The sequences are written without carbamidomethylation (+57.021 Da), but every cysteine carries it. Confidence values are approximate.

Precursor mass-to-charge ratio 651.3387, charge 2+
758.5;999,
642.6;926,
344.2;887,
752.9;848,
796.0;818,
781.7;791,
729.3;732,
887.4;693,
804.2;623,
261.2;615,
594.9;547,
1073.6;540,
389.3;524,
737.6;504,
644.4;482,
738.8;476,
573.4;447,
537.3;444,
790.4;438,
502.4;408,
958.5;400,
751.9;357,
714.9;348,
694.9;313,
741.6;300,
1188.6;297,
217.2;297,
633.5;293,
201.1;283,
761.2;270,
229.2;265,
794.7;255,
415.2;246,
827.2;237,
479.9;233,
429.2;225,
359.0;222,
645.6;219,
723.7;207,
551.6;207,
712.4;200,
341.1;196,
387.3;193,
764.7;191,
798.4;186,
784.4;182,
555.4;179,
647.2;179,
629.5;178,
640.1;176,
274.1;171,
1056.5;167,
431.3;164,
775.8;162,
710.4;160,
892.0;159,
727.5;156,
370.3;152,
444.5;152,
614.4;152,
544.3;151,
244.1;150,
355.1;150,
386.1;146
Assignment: LDDAENAALKGGK (99%)
Mods: none
Formula: C54H92N16O21
Monoisotopic mass: 1300.6623 Da
Precursor error: +0.4 ppm
Share of listed intensity explained: 50%
Bond coverage: 10 of 12
From protein: Myosin-3 (myo-3, P12844)
Residues: 1810-1822
Neutral mass: 1300.663 Da
Residues the ladder does not order: G11-K13
Marked peaks:
758.5  y8
642.6  p-H2O 2+
344.2  b3
729.3  b7
887.4  y9
261.2  y3
594.9  y12 2+
1073.6  y11
389.3  y4
644.4  y7
573.4  y6
537.3  y11 2+
502.4  y5
958.5  y10
1188.6  y12
201.1  a2
229.2  b2
415.2  b4
479.9  y10 2+
645.6  y7 isotope
712.4  b7-NH3
387.3  a4
555.4  y6-H2O
444.5  y9 2+
544.3  b5
244.1  y3-NH3

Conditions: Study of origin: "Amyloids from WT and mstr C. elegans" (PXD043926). Sample organism: Caenorhabditis elegans. Recorded for this sample: strain: N2; genotype: wild type; material: whole worms; time: young adult; extract: amyloid enrichment (water-recovered, NaCl-precipitated insoluble fraction). The protease used was trypsin. Note that the data were acquired on Orbitrap Fusion Lumos with HCD fragmentation. Low-resolution MS/MS; allow 0.5 m/z on fragment masses.